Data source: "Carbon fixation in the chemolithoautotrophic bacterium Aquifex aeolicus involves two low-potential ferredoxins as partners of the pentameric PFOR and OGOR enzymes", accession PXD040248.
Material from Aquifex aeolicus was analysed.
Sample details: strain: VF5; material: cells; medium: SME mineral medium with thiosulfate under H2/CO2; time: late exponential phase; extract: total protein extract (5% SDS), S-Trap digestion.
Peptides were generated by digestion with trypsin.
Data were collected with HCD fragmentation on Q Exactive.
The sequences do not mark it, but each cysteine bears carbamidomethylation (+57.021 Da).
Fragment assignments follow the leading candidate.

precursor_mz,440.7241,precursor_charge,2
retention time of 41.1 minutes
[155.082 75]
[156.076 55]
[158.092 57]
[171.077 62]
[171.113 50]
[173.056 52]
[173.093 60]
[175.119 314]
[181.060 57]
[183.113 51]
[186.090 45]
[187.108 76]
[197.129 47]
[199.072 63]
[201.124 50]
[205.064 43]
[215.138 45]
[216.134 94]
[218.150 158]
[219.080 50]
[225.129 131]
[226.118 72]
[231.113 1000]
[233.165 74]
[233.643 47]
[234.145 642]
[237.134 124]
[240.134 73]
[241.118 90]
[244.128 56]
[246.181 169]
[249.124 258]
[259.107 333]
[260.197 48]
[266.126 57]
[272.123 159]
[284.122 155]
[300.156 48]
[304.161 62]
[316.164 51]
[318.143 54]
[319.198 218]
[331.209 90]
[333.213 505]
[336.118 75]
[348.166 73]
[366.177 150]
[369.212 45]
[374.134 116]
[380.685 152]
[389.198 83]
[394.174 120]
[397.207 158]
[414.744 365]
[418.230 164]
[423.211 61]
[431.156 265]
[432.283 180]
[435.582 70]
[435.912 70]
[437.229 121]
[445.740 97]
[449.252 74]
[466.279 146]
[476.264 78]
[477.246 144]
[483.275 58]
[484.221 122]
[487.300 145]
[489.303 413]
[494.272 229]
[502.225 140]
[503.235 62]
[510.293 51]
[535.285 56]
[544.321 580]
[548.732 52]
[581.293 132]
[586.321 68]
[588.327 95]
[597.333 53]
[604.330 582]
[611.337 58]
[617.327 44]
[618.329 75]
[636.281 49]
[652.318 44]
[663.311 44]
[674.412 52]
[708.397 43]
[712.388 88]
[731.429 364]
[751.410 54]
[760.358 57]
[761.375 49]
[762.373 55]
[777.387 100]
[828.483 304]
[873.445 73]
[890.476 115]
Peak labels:
  234.145 y2
  604.330 y6
  333.213 y3
  489.303 y5
  259.107 b2-H2O
  431.156 b4-H2O
  249.124 a2
  432.283 y4
  272.123 DGV internal
  374.134 b3-H2O
  216.134 y2-H2O
  586.321 y6-H2O
Peptide: EFDGVVSK
Match probability: 0.99
Elemental formula: C39H61N9O14
Precursor mass error: -0.2 ppm
Intensity explained: 27%
Bond coverage: 5 of 7
Observed mass: 879.434 Da
Stretches of unproven order: E1-F2, S7-K8
Likely co-fragmented peptide: KEVHPGELITAK, charge 3, m/z 441.25; its peaks: y2 218.150, y3 319.198, b4 494.272, y6 674.412, y7 731.429, b7 777.387, y8 828.483, b8 890.476